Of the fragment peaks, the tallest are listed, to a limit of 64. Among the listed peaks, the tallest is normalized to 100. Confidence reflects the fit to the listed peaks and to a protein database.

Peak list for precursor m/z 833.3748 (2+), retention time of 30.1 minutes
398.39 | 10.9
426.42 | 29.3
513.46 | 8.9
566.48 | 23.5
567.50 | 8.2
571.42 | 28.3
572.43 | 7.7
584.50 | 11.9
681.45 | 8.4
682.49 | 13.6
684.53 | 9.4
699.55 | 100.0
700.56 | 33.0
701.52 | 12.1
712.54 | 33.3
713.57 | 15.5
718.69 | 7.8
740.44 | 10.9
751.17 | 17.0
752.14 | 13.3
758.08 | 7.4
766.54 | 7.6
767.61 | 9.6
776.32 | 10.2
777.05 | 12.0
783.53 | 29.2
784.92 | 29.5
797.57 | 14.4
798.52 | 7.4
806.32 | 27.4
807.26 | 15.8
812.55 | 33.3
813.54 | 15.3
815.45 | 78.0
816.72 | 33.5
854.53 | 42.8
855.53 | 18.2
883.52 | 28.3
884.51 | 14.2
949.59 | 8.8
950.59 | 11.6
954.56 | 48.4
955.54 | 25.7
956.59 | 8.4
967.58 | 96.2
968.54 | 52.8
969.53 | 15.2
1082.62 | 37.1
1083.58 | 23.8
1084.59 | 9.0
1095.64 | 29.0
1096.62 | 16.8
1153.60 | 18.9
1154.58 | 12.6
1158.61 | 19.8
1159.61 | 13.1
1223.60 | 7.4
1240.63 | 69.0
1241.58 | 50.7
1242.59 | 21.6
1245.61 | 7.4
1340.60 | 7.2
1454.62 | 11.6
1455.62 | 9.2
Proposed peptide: DNPVSAQAAIQSM(ox)NGF (99%)
PTMs: oxidation on M13
Calculated mass: 1664.7464 Da
Precursor mass error: -6.8 ppm
Bonds covered: 8 of 15
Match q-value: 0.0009
Protein match: CUGBP Elav-like family member 1 (CELF1, Q92879)
Residues: 450-465
Precursor neutral mass: 1664.735 Da
Peak annotations:
398.39 | 10.9 [a(4)]
426.42 | 29.3 [b(4)]
513.46 | 8.9 [b(5)]
566.48 | 23.5 [b(6)-H2O]
567.50 | 8.2 [b(6)-H2O M+1]
571.42 | 28.3 [y(5)]
572.43 | 7.7 [y(5) M+1]
584.50 | 11.9 [b(6)]
681.45 | 8.4 [y(6)-H2O]
682.49 | 13.6 [?]
684.53 | 9.4 [a(7)]
699.55 | 100.0 [y(6)]
700.56 | 33.0 [y(6) M+1]
701.52 | 12.1 [?]
712.54 | 33.3 [b(7)]
713.57 | 15.5 [b(7) M+1]
718.69 | 7.8 [?]
740.44 | 10.9 [?]
751.17 | 17.0 [?]
752.14 | 13.3 [?]
758.08 | 7.4 [?]
766.54 | 7.6 [b(8)-NH3]
767.61 | 9.6 [?]
776.32 | 10.2 [?]
777.05 | 12.0 [?]
783.53 | 29.2 [b(8)]
784.92 | 29.5 [?]
797.57 | 14.4 [?]
798.52 | 7.4 [?]
806.32 | 27.4 [?]
807.26 | 15.8 [?]
812.55 | 33.3 [y(7)]
813.54 | 15.3 [y(7) M+1]
815.45 | 78.0 [?]
816.72 | 33.5 [?]
854.53 | 42.8 [b(9)]
855.53 | 18.2 [b(9) M+1]
883.52 | 28.3 [y(8)]
884.51 | 14.2 [y(8) M+1]
949.59 | 8.8 [b(10)-H2O]
950.59 | 11.6 [b(10)-NH3]
954.56 | 48.4 [y(9)]
955.54 | 25.7 [y(9) M+1]
956.59 | 8.4 [?]
967.58 | 96.2 [b(10)]
968.54 | 52.8 [b(10) M+1]
969.53 | 15.2 [?]
1082.62 | 37.1 [y(10)]
1083.58 | 23.8 [y(10) M+1]
1084.59 | 9.0 [?]
1095.64 | 29.0 [b(11)]
1096.62 | 16.8 [b(11) M+1]
1153.60 | 18.9 [y(11)]
1154.58 | 12.6 [y(11) M+1]
1158.61 | 19.8 [?]
1159.61 | 13.1 [?]
1223.60 | 7.4 [y(12)-NH3]
1240.63 | 69.0 [y(12)]
1241.58 | 50.7 [y(12) M+1]
1242.59 | 21.6 [?]
1245.61 | 7.4 [?]
1340.60 | 7.2 [?]
1454.62 | 11.6 [?]
1455.62 | 9.2 [?]

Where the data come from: Taxon: Homo sapiens. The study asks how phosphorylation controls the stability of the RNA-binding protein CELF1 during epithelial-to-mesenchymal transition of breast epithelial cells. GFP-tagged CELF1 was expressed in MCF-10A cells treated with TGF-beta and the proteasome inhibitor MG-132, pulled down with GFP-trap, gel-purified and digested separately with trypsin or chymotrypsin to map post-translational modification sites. Recorded for this sample: strain: MCF-10A; material: cells, GFP-CELF1 immunoprecipitate gel band; genotype: overexpression of GFP-tagged wild-type CELF1; extract: chymotrypsin digest. Digest: chymotrypsin. Fragmentation: CID; instrument: Orbitrap Fusion Lumos. Fragment tolerance: 0.5 m/z.